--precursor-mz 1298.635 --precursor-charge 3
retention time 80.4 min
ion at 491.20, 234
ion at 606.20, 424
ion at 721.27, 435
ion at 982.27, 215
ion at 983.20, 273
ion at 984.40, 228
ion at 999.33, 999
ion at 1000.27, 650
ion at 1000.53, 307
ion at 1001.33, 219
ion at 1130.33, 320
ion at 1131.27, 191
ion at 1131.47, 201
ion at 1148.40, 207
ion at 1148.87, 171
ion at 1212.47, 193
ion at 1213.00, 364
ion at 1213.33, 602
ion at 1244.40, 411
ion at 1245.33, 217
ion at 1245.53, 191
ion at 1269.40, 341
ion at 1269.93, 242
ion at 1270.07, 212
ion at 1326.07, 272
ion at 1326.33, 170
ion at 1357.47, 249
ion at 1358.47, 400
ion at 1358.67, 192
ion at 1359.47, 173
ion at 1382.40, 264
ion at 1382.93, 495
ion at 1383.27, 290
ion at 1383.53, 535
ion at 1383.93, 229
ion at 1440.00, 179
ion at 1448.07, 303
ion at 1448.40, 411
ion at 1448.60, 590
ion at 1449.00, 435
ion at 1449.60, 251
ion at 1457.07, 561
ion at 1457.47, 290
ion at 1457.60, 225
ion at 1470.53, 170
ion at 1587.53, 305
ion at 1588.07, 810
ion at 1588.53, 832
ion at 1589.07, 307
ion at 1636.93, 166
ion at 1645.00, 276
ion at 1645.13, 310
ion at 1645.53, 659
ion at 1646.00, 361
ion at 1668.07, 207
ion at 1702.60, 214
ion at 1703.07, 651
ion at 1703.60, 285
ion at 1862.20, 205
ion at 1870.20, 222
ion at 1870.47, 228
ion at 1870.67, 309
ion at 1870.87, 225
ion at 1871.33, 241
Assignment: (tmtpro)-ADN(deam)N(deam)FNK(tmtpro)EQQNAFYEILNMPNLNEEQR (0.60); or (tmtpro)-ADN(deam)NFN(deam)K(tmtpro)EQQNAFYEILNMPNLNEEQR (0.10); or (tmtpro)-ADN(deam)NFNK(tmtpro)EQQN(deam)AFYEILNMPNLNEEQR (0.05)
Observed mass: 3892.883 Da
Fragment annotation (first sequence): {"b2": 491.20, "b3": 606.20, "b4": 721.27, "y8": 999.33, "y8 iso1": 1000.27, "y9": 1130.33, "y9 iso1": 1131.27, "b14++": 1148.40, "b15++": 1213.00, "y10": 1244.40, "y10 iso1": 1245.33, "b16++": 1269.40, "b17++": 1326.07, "y11": 1357.47, "b18++": 1382.93, "b19++": 1448.60, "y21++": 1457.07, "y12": 1470.53, "y23++": 1587.53, "y24++": 1645.13, "y25++": 1702.60}

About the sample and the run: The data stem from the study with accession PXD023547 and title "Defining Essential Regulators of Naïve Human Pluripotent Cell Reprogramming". The specimen is from Homo sapiens. Sample details: material: pluripotent stem cell chromatin; extract: anti-PCGF3+5 chromatin immunoprecipitation (RIME). Proteins were digested with trypsin. Instrument: Orbitrap Fusion Lumos (fragmentation by CID). Fragment masses are of low resolution, good to about 0.5 m/z.